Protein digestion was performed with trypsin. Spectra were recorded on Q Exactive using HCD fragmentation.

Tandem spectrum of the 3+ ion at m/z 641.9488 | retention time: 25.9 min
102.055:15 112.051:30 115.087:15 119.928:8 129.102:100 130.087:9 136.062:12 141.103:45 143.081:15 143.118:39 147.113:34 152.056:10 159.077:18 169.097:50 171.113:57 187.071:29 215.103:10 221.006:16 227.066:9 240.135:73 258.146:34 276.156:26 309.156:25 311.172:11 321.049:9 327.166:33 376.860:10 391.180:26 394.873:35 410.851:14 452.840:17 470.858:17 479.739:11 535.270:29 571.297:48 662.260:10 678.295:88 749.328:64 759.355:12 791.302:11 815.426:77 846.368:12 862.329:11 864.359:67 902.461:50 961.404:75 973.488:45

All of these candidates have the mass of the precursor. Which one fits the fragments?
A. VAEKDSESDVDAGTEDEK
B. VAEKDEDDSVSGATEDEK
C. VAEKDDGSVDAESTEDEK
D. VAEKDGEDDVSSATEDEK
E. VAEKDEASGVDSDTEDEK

Answer: A

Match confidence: secure, 99%
Identified fragments:
Imm-E 102.055
y1-H2O 129.102
y1-NH3 130.087
a2 143.118
y1 147.113
b2 171.113
y2-H2O 258.146
y2 276.156
y3 391.180
y6 678.295
y7 749.328
b7 759.355
b8 846.368
y8 864.359
b9 961.404